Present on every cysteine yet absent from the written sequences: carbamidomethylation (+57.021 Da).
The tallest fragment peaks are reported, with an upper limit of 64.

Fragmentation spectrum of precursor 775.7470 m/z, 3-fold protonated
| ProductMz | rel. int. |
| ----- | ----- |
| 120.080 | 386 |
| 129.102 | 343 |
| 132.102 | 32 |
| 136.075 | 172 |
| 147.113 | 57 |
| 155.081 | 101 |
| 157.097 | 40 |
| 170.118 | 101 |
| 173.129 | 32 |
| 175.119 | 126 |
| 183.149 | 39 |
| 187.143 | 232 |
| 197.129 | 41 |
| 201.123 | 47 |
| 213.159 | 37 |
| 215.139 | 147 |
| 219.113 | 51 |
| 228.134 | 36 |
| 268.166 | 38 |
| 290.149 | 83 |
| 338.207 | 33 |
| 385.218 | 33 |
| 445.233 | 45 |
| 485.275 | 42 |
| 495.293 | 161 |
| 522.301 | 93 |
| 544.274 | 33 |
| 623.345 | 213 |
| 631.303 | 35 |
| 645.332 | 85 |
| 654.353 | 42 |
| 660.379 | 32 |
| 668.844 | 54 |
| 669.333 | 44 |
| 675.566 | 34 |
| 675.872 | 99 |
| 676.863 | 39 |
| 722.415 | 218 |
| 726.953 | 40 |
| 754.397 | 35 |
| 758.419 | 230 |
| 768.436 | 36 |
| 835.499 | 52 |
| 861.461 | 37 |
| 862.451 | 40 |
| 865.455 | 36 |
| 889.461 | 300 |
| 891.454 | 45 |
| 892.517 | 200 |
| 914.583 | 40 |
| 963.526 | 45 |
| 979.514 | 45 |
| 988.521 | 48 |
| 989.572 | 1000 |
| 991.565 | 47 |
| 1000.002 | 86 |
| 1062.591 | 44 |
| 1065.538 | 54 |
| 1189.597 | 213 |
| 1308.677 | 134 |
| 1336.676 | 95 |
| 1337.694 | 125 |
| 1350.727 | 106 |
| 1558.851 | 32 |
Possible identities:
1) LRDPYIMVSNFPGIVTSFIR: very high
PTMs: none; Chemical formula: C108H169N27O28S; Theoretical neutral mass: 2324.2351 Da; Bonds covered: 13 of 19; Source protein: Sugar transporter SWEET1 (SLC50A1, Q9BRV3); Protein positions: 182-201
Fragment annotation: [(175.119, "y1"), (522.301, "y4"), (623.345, "y5"), (722.415, "y6"), (835.499, "y7"), (892.517, "y8"), (989.572, "y9"), (495.293, "y9++"), (385.218, "b3"), (645.332, "b5"), (758.419, "b6"), (889.461, "b7"), (445.233, "b7++"), (988.521, "b8"), (1189.597, "b10"), (1336.676, "b11"), (668.844, "b11++"), (861.461, "a7"), (1308.677, "a11"), (155.081, "PG internal"), (173.129, "VT-CO internal"), (201.123, "VT internal"), (213.159, "IV internal"), (268.166, "PGI internal"), (120.080, "immonium F"), (136.075, "immonium Y")]

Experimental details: The sample analysed here came from Homo sapiens. Experimental condition: run type: fraction series; strain: HEK293; material: cells; dose: 1 mg peptide; fraction: 06. Digestion of the proteins employed trypsin. For these spectra the fragmentation method was HCD.